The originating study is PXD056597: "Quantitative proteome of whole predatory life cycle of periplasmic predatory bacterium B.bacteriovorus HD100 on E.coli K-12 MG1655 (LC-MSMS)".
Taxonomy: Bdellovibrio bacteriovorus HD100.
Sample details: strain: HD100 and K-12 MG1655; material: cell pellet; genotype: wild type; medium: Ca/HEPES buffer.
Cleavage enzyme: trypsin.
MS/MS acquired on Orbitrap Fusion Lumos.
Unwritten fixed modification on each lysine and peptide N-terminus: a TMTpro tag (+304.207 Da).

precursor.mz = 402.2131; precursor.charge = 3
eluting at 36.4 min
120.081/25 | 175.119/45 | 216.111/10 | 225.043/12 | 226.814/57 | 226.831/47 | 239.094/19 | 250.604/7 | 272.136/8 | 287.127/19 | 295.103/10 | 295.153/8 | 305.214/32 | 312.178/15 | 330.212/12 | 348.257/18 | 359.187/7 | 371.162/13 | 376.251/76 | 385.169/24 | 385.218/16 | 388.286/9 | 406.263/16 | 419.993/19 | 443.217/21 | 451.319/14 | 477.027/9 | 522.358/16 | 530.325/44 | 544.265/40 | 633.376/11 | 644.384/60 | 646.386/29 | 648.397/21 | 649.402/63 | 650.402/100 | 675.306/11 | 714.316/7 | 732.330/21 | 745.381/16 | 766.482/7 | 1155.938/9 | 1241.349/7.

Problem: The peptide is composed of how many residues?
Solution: Peptide length = 8 residues.

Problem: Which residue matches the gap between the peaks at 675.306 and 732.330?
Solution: The gap comes to 57.024. The residue that fits is glycine (G), residue mass 57.021.

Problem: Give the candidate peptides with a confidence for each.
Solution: APGMTMHR, probability 99%

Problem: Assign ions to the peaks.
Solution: y1 at 175.119 | y2-NH3 at 295.153 | cleaved tag at 305.214 | y2 at 312.178 | a1 at 348.257 | b1 at 376.251 | y3 at 443.217 | b3 at 530.325 | y4 at 544.265 | y5 at 675.306 | y6-H2O at 714.316 | y6 at 732.330

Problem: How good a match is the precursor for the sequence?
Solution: Since the calculated m/z is 402.2132, the error works out to -0.2 ppm.

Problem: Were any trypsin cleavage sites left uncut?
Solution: No site was missed.

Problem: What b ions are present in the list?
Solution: b1 and b3.